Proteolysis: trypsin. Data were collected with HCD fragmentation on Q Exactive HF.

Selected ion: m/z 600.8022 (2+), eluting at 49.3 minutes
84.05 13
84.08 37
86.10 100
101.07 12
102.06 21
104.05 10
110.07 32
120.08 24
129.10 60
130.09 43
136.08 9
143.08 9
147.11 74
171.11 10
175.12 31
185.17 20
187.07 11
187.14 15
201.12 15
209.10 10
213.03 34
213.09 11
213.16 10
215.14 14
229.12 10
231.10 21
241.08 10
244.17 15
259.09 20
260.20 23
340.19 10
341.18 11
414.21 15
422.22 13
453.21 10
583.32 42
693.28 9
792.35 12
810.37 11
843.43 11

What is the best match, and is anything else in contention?
EEVTHDVMIK, 99%

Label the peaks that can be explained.
84.05 -> immonium E-H2O | 84.08 -> immonium K-NH3 | 86.10 -> immonium L/I | 102.06 -> a1 | 104.05 -> immonium M | 110.07 -> immonium H | 129.10 -> y1-H2O | 130.09 -> y1-NH3 | 147.11 -> y1 | 201.12 -> VT internal | 229.12 -> EV internal | 231.10 -> a2 | 241.08 -> b2-H2O | 259.09 -> b2 | 260.20 -> y2 | 422.22 -> y7 2+ | 453.21 -> VTHD internal | 693.28 -> b6-H2O | 792.35 -> b7-H2O | 810.37 -> b7 | 843.43 -> y7

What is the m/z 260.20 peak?
The signal at m/z 260.20 corresponds to y2, namely the last 2 residues (IK), charge 1+.

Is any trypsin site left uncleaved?
None present.

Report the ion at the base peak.
What appears at m/z 86.10 is immonium L/I, namely the immonium ion of leucine or isoleucine.